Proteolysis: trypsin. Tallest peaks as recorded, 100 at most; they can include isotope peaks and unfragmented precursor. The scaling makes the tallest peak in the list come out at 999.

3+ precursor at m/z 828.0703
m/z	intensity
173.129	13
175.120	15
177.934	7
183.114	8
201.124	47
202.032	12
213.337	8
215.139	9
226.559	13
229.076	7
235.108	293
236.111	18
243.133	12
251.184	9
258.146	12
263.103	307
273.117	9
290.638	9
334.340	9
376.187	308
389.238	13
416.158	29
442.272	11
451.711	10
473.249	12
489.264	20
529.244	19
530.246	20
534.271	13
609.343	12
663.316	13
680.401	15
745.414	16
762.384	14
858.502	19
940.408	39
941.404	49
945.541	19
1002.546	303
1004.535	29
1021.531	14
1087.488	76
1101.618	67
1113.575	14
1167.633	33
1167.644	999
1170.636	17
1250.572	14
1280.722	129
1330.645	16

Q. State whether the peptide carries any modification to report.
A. No modification to report.

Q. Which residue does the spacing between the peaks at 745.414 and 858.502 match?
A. The spacing comes out at 113.088. That corresponds to leucine or isoleucine (L/I), residue mass 113.084.

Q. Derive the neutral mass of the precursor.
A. (m/z − 1.00728) × 3 = 2481.189 Da.

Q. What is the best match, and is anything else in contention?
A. YDHIPENAFYMVGSIQEVLEK (99%)

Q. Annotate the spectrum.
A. y9 1002.546, b9 1087.488, y10 1101.618, b8 940.408, b3 416.158, y8 945.541, y7 858.502, b4 529.244, y6 745.414, b10 1250.572, y3 389.238, y2-H2O 258.146
Probably co-isolated: DFILPSFGVYASLVK, 2+, precursor 828.46. Ions: b2 263.103, b3 376.187, y6 680.401, y11 1167.644, y12 1280.722